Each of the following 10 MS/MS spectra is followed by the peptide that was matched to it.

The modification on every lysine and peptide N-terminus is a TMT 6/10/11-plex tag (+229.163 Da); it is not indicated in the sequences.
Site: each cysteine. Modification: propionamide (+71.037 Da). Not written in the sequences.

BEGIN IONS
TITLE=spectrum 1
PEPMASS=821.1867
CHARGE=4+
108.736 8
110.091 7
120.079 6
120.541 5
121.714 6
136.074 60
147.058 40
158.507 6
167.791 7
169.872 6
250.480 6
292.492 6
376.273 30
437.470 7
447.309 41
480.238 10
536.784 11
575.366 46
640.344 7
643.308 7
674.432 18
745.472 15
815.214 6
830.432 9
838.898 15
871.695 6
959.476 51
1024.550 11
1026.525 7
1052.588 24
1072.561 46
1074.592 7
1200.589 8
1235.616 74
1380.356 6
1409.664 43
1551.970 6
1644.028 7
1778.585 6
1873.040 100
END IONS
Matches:
1) DGILSDEIYCPPETAVLLGSYAVQAK - 90%
Calculated monoisotopic mass: 3280.7307 Da
Fragment assignments: 376.273 y1 +K | 447.309 y2 +A | 575.366 y3 +Q | 674.432 y4 +V | 745.472 y5 +A | 1052.588 y8 +GSY | 1873.040 y16 | 830.432 b6 | 959.476 b7 +E | 1072.561 b8 +I | 1235.616 b9 +Y | 1409.664 b10 +C | 136.074 immonium Y

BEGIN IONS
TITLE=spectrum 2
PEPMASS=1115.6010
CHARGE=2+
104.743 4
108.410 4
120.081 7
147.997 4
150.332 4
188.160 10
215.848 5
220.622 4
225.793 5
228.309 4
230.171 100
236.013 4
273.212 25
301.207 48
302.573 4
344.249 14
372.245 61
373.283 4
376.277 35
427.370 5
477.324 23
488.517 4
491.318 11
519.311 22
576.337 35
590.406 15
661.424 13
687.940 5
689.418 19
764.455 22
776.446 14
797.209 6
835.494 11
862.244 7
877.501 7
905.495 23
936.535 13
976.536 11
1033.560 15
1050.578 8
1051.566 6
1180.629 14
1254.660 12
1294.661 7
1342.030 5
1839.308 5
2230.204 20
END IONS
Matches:
1) AAFGLSEAGFNTACLTK - 99%
Calculated monoisotopic mass: 2229.1869 Da
Fragment assignments: 376.277 y1 +K | 477.324 y2 +T | 590.406 y3 +L | 764.455 y4 +C | 835.494 y5 +A | 936.535 y6 +T | 1050.578 y7 +N | 1254.660 y9 +GF | 301.207 b1 +A | 372.245 b2 +A | 519.311 b3 +F | 576.337 b4 +G | 689.418 b5 +L | 776.446 b6 +S | 905.495 b7 +E | 976.536 b8 +A | 1033.560 b9 +G | 1180.629 b10 +F | 1294.661 b11 +N | 273.212 a1 | 344.249 a2 | 491.318 a3 | 661.424 a5 | 877.501 a7 | 2230.204 p | 120.081 immonium F | 230.171 tag ion

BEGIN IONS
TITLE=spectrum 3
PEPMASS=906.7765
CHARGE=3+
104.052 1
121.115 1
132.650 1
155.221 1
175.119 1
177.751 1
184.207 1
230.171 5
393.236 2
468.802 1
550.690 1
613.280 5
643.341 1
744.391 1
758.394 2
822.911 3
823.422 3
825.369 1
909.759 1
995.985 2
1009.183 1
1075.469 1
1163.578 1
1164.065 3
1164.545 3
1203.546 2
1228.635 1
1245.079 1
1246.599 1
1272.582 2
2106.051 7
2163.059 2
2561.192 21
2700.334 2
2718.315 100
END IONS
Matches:
1) YYTSASGDEMVSLKDYCTR - 90%
Calculated monoisotopic mass: 2717.3082 Da
Fragment assignments: 175.119 y1 +R | 613.280 y4 +YCT | 643.341 y8++ | 758.394 y10++ +MV | 822.911 y11++ +E | 2163.059 y17 | 393.236 b1 +Y | 744.391 b4 +YTS | 1203.546 b9 | 2106.051 b15 | 1272.582 b18++ +YCT | 2718.315 p | 104.052 immonium M | 230.171 tag ion

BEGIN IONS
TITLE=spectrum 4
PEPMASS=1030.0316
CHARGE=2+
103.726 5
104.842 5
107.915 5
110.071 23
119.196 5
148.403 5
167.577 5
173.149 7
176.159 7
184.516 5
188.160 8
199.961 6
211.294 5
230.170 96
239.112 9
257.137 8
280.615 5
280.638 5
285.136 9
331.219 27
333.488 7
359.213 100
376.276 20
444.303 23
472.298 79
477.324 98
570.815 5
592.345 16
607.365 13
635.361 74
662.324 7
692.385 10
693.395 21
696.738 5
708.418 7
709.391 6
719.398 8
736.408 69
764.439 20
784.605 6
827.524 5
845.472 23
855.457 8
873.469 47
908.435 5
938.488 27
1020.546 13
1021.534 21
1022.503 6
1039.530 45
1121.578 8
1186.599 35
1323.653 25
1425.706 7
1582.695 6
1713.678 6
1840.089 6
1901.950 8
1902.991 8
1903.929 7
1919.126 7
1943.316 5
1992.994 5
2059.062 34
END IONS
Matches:
1) EIYTHFTCATDTK - 99%
Calculated monoisotopic mass: 2058.0498 Da
Fragment assignments: 376.276 y1 +K | 477.324 y2 +T | 592.345 y3 +D | 693.395 y4 +T | 764.439 y5 +A | 938.488 y6 +C | 1039.530 y7 +T | 1186.599 y8 +F | 1323.653 y9 +H | 662.324 y9++ | 359.213 b1 +E | 472.298 b2 +I | 635.361 b3 +Y | 736.408 b4 +T | 873.469 b5 +H | 1020.546 b6 +F | 1121.578 b7 +T | 1022.503 y7-NH3 | 855.457 b5-H2O | 331.219 a1 | 444.303 a2 | 607.365 a3 | 708.418 a4 | 845.472 a5 | 2059.062 p | 239.112 internal TH | 257.137 internal HF-CO | 285.136 internal HF | 110.071 immonium H | 230.170 tag ion

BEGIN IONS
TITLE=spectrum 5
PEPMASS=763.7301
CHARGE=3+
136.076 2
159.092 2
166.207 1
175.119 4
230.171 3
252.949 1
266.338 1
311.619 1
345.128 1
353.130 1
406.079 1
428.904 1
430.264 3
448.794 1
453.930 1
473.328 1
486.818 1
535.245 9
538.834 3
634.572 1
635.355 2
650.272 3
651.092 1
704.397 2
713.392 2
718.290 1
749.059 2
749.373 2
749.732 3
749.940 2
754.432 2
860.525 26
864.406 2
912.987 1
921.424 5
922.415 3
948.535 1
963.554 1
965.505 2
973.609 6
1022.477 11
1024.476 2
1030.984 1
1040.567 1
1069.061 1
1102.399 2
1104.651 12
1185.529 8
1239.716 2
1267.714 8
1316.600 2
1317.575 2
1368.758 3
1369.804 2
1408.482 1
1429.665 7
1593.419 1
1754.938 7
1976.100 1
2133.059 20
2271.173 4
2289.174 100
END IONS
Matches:
1) KGTDIMYTGTLDCWR - 99%
Calculated monoisotopic mass: 2288.1699 Da
Fragment assignments: 175.119 y1 +R | 535.245 y3 +CW | 650.272 y4 +D | 864.406 y6 +TL | 921.424 y7 +G | 1022.477 y8 +T | 1185.529 y9 +Y | 1429.665 y11 +IM | 860.525 b4 | 973.609 b5 +I | 1104.651 b6 +M | 1267.714 b7 +Y | 1368.758 b8 +T | 713.392 b9++ +G | 1754.938 b12 +TLD | 704.397 b9-H2O++ | 1239.716 a7 | 2289.174 p | 136.076 immonium Y | 159.092 immonium W | 230.171 tag ion

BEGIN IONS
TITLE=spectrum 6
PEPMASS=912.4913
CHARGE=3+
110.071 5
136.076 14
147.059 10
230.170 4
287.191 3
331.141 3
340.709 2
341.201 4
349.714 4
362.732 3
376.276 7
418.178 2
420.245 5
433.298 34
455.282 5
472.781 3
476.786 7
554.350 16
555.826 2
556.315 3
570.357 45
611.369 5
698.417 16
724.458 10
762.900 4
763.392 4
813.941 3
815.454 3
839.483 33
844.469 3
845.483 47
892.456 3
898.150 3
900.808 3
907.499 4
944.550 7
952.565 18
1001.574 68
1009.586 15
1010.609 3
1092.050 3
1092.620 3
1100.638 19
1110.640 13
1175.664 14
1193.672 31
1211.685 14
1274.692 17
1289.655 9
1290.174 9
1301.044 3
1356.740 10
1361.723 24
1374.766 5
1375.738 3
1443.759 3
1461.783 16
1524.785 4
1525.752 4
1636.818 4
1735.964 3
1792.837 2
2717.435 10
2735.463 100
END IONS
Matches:
1) GPAVGIDLGTTYSCVGVFQHGK - 99%
Calculated monoisotopic mass: 2734.4518 Da
Fragment assignments: 376.276 y1 +K | 433.298 y2 +G | 570.357 y3 +H | 698.417 y4 +Q | 349.714 y4++ | 845.483 y5 +F | 944.550 y6 +V | 472.781 y6++ | 1001.574 y7 +G | 1100.638 y8 +V | 1274.692 y9 +C | 1361.723 y10 +S | 1524.785 y11 +Y | 762.900 y11++ | 892.456 y14++ +GTT | 287.191 b1 +G | 455.282 b3 +PA | 554.350 b4 +V | 611.369 b5 +G | 724.458 b6 +I | 839.483 b7 +D | 952.565 b8 +L | 1009.586 b9 +G | 1110.640 b10 +T | 1211.685 b11 +T | 1374.766 b12 +Y | 1461.783 b13 +S | 341.201 y4-NH3++ | 1092.620 b10-H2O | 1193.672 b11-H2O | 1356.740 b12-H2O | 1443.759 b13-H2O | 2735.463 p | 331.141 internal CVG | 418.178 internal SCVG | 110.071 immonium H | 136.076 immonium Y | 230.170 tag ion

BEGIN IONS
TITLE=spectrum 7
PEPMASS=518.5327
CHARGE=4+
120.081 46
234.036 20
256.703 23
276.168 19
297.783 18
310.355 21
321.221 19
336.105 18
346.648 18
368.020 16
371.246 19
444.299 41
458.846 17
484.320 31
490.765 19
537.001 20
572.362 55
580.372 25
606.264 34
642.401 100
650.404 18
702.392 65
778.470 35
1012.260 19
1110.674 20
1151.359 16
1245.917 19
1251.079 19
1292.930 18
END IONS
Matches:
1) TIQFVDWCPTGFK - 90%
Calculated monoisotopic mass: 2070.1014 Da
Fragment assignments: 580.372 y3 +GFK | 778.470 y5 +PT | 444.299 b2 +TI | 572.362 b3 +Q | 702.392 b4-NH3 | 120.081 immonium F

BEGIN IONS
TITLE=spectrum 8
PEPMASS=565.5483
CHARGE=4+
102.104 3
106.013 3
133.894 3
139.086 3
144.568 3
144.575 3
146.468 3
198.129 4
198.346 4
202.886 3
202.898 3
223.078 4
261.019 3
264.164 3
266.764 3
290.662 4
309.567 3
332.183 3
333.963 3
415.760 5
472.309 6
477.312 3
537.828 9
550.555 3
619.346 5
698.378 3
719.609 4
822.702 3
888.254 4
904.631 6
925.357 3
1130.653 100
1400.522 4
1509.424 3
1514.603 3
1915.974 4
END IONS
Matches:
1) KGADIMYTGTLDCWR - 90%
Calculated monoisotopic mass: 2258.1593 Da
Fragment assignments: 415.760 b4++ | 472.309 b5++ +I | 537.828 b6++ +M | 619.346 b7++ +Y | 698.378 b9++ +TG

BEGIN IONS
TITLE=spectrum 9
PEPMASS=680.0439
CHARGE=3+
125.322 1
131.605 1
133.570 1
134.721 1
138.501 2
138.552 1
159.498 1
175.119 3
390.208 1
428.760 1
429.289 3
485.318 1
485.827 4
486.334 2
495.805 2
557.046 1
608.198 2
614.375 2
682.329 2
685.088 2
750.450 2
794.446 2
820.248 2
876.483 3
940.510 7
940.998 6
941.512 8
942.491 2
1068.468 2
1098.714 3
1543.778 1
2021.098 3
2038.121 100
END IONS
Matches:
1) KAQALQEECGYLR - 90%
Calculated monoisotopic mass: 2037.1083 Da
Fragment assignments: 175.119 y1 +R | 682.329 y5 | 1068.468 y8 +QEE | 429.289 b4++ | 485.827 b5++ +L | 1098.714 b6 +Q | 614.375 b7++ +E | 794.446 b10++ +ECG | 2038.121 p

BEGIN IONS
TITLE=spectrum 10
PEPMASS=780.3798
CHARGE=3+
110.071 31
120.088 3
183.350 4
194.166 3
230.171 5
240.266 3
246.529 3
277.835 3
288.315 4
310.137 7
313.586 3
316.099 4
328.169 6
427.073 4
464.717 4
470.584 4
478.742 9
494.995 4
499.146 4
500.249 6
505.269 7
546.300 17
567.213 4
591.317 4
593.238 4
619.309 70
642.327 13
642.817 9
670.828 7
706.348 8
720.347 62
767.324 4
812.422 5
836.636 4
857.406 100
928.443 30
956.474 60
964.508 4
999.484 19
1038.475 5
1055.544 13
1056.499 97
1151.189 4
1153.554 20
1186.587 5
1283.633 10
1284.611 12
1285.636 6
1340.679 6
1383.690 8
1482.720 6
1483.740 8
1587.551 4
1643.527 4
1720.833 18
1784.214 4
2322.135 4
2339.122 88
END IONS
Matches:
1) TCNPPDAGPMVVHCSAGVGR - 99%
Calculated monoisotopic mass: 2338.1183 Da
Fragment assignments: 546.300 y6 | 720.347 y7 +C | 857.406 y8 +H | 956.474 y9 +V | 478.742 y9++ | 1055.544 y10 +V | 1186.587 y11 +M | 1283.633 y12 +P | 642.327 y12++ | 670.828 y13++ +G | 706.348 y14++ +A | 1720.833 y17 +PPD | 505.269 b2 +TC | 619.309 b3 +N | 928.443 b6 +PPD | 999.484 b7 +A | 1056.499 b8 +G | 1153.554 b9 +P | 1482.720 b12 +MVV | 591.317 a3 | 2339.122 p | 328.169 internal PMV | 110.071 immonium H | 230.171 tag ion

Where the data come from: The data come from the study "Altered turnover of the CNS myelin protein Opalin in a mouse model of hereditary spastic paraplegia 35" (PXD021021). The biological material was derived from Mus musculus. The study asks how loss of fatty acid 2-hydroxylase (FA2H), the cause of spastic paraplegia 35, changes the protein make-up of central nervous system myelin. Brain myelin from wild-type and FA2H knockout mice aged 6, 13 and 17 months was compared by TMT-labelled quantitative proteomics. The proteins had been digested by trypsin. Measured on LTQ Orbitrap Velos. The peak lists were processed by MaxQuant, which moves fragments of known charge to their 1+ m/z.